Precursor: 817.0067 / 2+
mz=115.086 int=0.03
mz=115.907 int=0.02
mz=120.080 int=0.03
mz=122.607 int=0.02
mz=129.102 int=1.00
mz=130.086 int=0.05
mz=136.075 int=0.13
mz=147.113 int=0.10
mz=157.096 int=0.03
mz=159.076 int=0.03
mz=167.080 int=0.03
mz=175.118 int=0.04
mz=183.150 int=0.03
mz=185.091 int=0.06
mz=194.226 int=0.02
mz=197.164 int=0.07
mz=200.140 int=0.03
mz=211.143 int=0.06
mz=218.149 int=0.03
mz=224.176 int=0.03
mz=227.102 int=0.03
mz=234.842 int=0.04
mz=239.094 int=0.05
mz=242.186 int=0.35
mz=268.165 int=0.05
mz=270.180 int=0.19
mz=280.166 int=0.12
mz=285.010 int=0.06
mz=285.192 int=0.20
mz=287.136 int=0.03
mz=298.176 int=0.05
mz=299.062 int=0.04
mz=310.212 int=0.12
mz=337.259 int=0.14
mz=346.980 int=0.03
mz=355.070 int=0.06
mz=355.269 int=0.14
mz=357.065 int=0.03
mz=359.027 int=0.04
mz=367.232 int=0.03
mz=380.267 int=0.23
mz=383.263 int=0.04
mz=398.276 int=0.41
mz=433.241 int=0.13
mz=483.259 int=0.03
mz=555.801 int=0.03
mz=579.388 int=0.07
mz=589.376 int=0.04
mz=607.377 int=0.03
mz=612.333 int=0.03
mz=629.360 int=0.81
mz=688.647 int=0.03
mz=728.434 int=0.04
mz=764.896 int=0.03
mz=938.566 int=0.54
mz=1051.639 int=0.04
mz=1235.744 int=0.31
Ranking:
* [+43.0058]-LKLPSIPLVPVSAQK 0.95
Elemental formula: C76H133N19O20
Monoisotopic mass: 1631.9974 Da
Bond coverage: 9 of 14
From protein: Mitochondrial import receptor subunit TOM34 (TOMM34, Q15785)
Taxon: Homo sapiens
Residues the ladder does not order: P4-S5, P7-L8, P10-V11, S12-Q14
Fragment annotation: 129.102 = a1, 130.086 = y1-NH3, 147.113 = y1, 157.096 = b1, 159.076 = internal-SA, 167.080 = internal-PS-H2O, 183.150 = internal-LP-CO, 185.091 = internal-PS, 211.143 = internal-LP, 242.186 = internal-KL, 268.165 = b2-NH3, 280.166 = internal-LPS-H2O, 285.192 = b2, 287.136 = internal-SAQ, 298.176 = internal-LPS, 310.212 = internal-PLV, 380.267 = b3-H2O, 398.276 = b3, 433.241 = y4, 483.259 = internal-PVSAQ, 607.377 = internal-PSIPLV, 612.333 = y6-NH3, 629.360 = y6, 728.434 = y7, 938.566 = y9, 1051.639 = y10, 1235.744 = y12

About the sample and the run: The sample material stems from Homo sapiens. Conditions of this sample: material: lung tissue; clinical group: lung squamous cell carcinoma tumor; method: label-free LC-MS/MS, Q Exactive, basic reversed-phase fractionation; fraction: bRPLC fraction 11. Digested with trypsin. MS2 fragmentation method: HCD.